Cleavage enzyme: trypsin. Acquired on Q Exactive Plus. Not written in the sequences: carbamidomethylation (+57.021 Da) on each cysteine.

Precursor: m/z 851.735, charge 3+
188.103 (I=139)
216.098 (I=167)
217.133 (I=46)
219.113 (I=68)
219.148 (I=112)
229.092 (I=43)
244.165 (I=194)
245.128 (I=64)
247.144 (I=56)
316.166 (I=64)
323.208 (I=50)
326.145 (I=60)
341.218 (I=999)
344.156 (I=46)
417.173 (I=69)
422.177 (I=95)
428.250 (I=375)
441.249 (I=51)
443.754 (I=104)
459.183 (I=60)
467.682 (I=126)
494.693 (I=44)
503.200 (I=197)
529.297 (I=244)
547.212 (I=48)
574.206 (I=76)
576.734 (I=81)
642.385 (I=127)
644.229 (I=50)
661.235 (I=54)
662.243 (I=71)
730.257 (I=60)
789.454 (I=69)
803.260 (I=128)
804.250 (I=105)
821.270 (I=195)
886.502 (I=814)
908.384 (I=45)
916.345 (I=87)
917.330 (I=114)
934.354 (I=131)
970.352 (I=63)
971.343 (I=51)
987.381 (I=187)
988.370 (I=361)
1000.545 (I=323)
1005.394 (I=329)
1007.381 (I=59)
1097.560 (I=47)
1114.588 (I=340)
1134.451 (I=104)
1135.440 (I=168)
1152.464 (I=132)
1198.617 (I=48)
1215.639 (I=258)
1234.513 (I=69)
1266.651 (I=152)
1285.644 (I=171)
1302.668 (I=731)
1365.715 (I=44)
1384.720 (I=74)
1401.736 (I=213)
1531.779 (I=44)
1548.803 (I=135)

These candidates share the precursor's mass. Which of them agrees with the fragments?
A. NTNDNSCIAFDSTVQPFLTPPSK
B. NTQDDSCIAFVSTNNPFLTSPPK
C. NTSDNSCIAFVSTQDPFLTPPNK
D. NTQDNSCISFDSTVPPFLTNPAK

NTQDDSCIAFVSTNNPFLTSPPK, listed as B.

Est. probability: 0.99
Fragment annotation:
188.103,a2
216.098,b2
217.133,int(PF-CO)
219.113,int(AF)
219.148,int(FV-CO)
229.092,int(NN)
244.165,y2
245.128,int(PF)
247.144,int(FV)
323.208,y3-H2O
326.145,b3-H2O
341.218,y3
344.156,b3
417.173,int(STNN)
428.250,y4
443.754,y8++
459.183,b4
529.297,y5
574.206,b5
642.385,y6
661.235,b6
789.454,y7
803.260,b7-H2O
804.250,b7-NH3
821.270,b7
886.502,y8
916.345,b8-H2O
917.330,b8-NH3
934.354,b8
987.381,b9-H2O
988.370,b9-NH3
1000.545,y9
1005.394,b9
1097.560,y10-NH3
1114.588,y10
1134.451,b10-H2O
1135.440,b10-NH3
1152.464,b10
1198.617,y11-NH3
1215.639,y11
1234.513,b11-NH3
1285.644,y12-NH3
1302.668,y12
1384.720,y13-NH3
1401.736,y13
1531.779,y14-NH3
1548.803,y14